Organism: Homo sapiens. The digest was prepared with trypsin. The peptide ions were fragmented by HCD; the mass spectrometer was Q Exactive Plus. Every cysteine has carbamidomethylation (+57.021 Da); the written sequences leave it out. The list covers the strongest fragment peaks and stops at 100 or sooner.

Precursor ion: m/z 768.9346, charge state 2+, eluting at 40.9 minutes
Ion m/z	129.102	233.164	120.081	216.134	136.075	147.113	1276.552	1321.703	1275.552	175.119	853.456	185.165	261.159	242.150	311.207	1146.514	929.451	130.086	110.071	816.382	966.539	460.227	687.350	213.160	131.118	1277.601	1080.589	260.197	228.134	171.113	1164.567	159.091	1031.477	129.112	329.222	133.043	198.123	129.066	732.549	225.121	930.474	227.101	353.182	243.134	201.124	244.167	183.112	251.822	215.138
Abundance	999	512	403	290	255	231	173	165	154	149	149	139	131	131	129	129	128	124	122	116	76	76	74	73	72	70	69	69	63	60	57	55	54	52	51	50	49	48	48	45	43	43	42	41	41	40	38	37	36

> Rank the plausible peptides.
- SKLQNLSYTEILK	almost certain

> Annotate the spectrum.
y1-H2O (129.102) | y1-NH3 (130.086) | immonium Y (136.075) | y1 (147.113) | b2-H2O (198.123) | b2 (216.134) | y2 (260.197) | b3-H2O (311.207) | b3 (329.222) | y7 (853.456) | y8 (966.539) | y9 (1080.589) | b10 (1164.567)

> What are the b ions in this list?
b2, b3 and b10.